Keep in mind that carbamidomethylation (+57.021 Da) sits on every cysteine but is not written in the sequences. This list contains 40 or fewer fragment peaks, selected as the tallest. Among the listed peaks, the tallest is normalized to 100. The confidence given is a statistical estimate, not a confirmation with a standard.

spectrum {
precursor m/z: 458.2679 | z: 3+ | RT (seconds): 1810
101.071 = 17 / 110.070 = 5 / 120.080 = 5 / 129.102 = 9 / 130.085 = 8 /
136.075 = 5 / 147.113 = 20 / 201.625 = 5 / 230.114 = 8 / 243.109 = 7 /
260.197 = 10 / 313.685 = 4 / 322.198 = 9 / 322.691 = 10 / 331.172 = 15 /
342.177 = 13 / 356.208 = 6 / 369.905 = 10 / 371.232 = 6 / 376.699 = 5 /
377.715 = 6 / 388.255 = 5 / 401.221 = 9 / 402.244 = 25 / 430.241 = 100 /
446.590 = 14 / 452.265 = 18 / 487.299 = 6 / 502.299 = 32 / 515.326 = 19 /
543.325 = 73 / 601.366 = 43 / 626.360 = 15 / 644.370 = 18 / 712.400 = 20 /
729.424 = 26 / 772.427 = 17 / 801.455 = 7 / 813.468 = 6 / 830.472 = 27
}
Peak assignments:
* 147.113 = y(1) +K
* 260.197 = y(2) +L
* 388.255 = y(3) +Q
* 502.299 = y(4) +N
* 601.366 = y(5) +V
* 729.424 = y(6) +Q
* 830.472 = y(7) +T
* 331.172 = b(3) +RSS
* 430.241 = b(4) +V
* 543.325 = b(5) +L
* 644.370 = b(6) +T
* 322.691 = b(6)(2+)
* 772.427 = b(7) +Q
* 129.102 = y(1)-18
* 130.085 = y(1)-17
* 371.232 = y(3)-17
* 712.400 = y(6)-17
* 626.360 = b(6)-18
* 313.685 = b(6)-18(2+)
* 377.715 = b(7)-18(2+)
* 402.244 = a(4)
* 515.326 = a(5)
* 452.265 = p-18(3+)
* 230.114 = internal TQ
* 243.109 = internal NQ
* 342.177 = internal QVN
* 101.071 = imm. Q
Ranking:
- RSSVLTQVNQLK (prob. 0.99)
Elemental formula: C58H105N19O19 | Monoisotopic mass: 1371.7834 Da | Precursor mass error: -1.1 ppm | Intensity explained: 86% | Bonds covered: 9 of 11 | From protein: Nesprin-2 (SYNE2, Q8WXH0) | Taxon: Homo sapiens | Neutral mass: 1371.782 Da | Order taken from the database: R1-S3

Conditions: This one is from Homo sapiens. Proteins were subjected to digestion with trypsin. Fragmentation used: HCD.